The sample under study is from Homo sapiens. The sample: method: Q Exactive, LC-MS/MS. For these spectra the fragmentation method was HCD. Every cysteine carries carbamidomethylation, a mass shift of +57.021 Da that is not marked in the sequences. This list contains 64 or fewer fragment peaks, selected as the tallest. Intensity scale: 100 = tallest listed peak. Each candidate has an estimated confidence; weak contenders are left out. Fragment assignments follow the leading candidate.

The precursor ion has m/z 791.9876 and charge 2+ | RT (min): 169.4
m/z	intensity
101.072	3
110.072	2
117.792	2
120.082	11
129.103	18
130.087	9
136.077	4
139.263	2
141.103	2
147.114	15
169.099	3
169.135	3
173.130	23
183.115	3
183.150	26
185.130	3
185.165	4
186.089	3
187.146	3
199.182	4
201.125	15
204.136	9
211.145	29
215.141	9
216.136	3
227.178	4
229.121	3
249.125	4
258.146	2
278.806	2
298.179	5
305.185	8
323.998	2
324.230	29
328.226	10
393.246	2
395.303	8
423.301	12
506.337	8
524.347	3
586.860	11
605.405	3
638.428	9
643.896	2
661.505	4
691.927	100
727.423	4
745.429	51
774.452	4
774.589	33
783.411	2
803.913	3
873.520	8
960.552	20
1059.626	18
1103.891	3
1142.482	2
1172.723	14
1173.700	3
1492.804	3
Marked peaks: [(120.082, "imm. F"), (129.103, "y_1-H2O"), (130.087, "y_1-NH3"), (147.114, "y_1"), (173.130, "a_2"), (183.115, "b_2-H2O"), (183.150, "internal PI-CO"), (199.182, "internal IL-CO"), (201.125, "b_2"), (204.136, "y_2"), (211.145, "internal PI"), (216.136, "internal SK"), (227.178, "internal IL"), (249.125, "internal FT"), (298.179, "b_3"), (305.185, "y_3"), (324.230, "internal PIL"), (423.301, "internal VPIL"), (506.337, "b_5-H2O"), (524.347, "b_5"), (586.860, "y_11++"), (605.405, "b_6-H2O"), (638.428, "internal PILVSK"), (691.927, "y_13++"), (727.423, "y_7-H2O"), (745.429, "y_7"), (873.520, "y_8"), (960.552, "y_9"), (1059.626, "y_10")]
Best hit: TVPILVSKPPVFTGK (99%)
Formula: C76H127N17O19; Calculated mass: 1581.9494 Da; Error: +7.1 ppm; Intensity explained: 76%; Protein's organism: Homo sapiens; Precursor neutral mass: 1581.961 Da